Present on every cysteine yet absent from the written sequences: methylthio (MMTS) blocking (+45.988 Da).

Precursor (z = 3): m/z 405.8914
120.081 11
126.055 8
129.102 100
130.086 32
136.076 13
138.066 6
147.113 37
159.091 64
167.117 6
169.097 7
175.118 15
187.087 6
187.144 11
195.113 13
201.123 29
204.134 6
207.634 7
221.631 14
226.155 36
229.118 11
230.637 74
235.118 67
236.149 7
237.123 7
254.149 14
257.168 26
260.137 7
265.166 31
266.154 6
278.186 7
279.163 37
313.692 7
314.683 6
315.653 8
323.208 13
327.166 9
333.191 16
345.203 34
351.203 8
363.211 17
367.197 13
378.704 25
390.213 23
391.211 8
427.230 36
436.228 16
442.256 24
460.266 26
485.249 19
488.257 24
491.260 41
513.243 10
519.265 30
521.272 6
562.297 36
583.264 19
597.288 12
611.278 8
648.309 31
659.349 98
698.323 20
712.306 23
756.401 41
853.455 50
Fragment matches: y1 +K = 147.113 | y2 +W = 333.191 | y3 +G = 390.213 | y4 +T = 491.260 | y5 +A = 562.297 | y6 +P = 659.349 | y7 +P = 756.401 | y7++ = 378.704 | y8 +P = 853.455 | y8++ = 427.230 | b2 +HP = 235.118 | b3 +K = 363.211 | b4 +P = 460.266 | b4++ = 230.637 | b5++ +P = 279.163 | y1-H2O = 129.102 | y1-NH3 = 130.086 | b3-H2O = 345.203 | b4-H2O = 442.256 | b4-H2O++ = 221.631 | PP-CO internal = 167.117 | PA internal = 169.097 | PP internal = 195.113 | PK internal = 226.155 | PKP internal = 323.208 | PATG internal = 327.166 | PPAT internal = 367.197 | PATGW internal = 513.243 | PPPATG internal = 521.272 | imm. W = 159.091
Call: HPKPPPATGWK
Probability correct: 99%
Modified residues: none
Molecular formula: C58H86N16O13
Explained intensity: 68%
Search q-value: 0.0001
Neutral mass: 1214.652 Da
Stretches of unproven order: H1-P2

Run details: organism=Marchantia polymorpha. Proteins were subjected to digestion with trypsin. Data were collected with HCD fragmentation on Orbitrap Exploris 480.